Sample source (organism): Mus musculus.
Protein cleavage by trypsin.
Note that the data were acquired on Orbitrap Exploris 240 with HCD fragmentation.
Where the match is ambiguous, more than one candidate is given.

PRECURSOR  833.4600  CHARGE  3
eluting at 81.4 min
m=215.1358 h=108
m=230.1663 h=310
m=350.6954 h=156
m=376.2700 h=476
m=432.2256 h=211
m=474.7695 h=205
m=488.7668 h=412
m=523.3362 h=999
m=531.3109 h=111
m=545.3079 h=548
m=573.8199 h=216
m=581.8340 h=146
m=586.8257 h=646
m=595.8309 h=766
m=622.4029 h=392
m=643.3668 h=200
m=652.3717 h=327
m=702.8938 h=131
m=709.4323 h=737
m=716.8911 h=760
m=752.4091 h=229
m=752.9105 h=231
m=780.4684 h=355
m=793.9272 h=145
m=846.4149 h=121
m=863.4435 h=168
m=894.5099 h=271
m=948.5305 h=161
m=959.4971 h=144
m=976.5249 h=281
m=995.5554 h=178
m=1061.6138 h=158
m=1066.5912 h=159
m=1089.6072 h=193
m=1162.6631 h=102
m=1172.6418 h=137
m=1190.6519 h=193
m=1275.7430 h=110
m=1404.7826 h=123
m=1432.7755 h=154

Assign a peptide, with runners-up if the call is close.
(+229.16)-ARNEYLLTLEATNASVFK(+229.16)
Certainty: 0.99

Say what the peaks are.
376.27 is y_1+ +K(+229.16); 523.34 is y_2+ +F; 622.40 is y_3+ +V; 709.43 is y_4+ +S; 780.47 is y_5+ +A; 894.51 is y_6+ +N; 995.56 is y_7+ +T; 1066.59 is y_8+ +A; 350.70 is b_4++; 863.44 is b_5+ +Y; 432.23 is b_5++; 976.52 is b_6+ +L; 488.77 is b_6++; 1089.61 is b_7+ +L; 545.31 is b_7++; 1190.65 is b_8+ +T; 595.83 is b_8++; 652.37 is b_9++ +L; 1432.78 is b_10+ +E; 716.89 is b_10++; 752.41 is b_11++ +A; 846.41 is b_5-NH3+; 959.50 is b_6-NH3+; 1172.64 is b_8-H2O+; 586.83 is b_8-H2O++; 643.37 is b_9-H2O++; 793.93 is b_12-H2O++; 948.53 is a_6+; 1061.61 is a_7+; 1162.66 is a_8+; 1404.78 is a_10+; 215.14 is internal LT; 230.17 is cleaved tag; 752.91 is b_11++ M+1